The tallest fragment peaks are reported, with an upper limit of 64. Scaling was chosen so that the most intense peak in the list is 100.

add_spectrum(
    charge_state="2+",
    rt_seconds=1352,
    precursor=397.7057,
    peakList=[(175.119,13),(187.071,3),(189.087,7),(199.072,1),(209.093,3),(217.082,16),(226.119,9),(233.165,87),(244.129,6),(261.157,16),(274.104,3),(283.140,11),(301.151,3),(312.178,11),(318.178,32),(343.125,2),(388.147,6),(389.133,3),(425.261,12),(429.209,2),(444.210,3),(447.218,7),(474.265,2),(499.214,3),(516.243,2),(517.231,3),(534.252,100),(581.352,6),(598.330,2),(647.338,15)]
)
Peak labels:
- 534.252: b(5)
- 233.165: a(2)
- 318.178: y(3)
- 261.157: b(2)
- 217.082: int SE
- 647.338: y(6)
- 189.087: int SE-CO
- 447.218: y(4)
- 244.129: y(2)-NH3
- 388.147: int SEGN
- 301.151: y(3)-NH3
- 187.071: int EG
- 274.104: int SEG
- 517.231: y(5)-NH3
- 516.243: b(5)-H2O
- 429.209: y(4)-H2O
- 199.072: int SE-H2O
What it could be:
#1 FISEGNK	98%
Mods: none
Chemical formula: C35H55N9O12
Monoisotopic mass: 793.3970 Da
Precursor mass error: -0.2 ppm
Matched intensity: 80%

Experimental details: Proteins were cut into peptides with trypsin. Measurements were performed with Q Exactive as the instrument.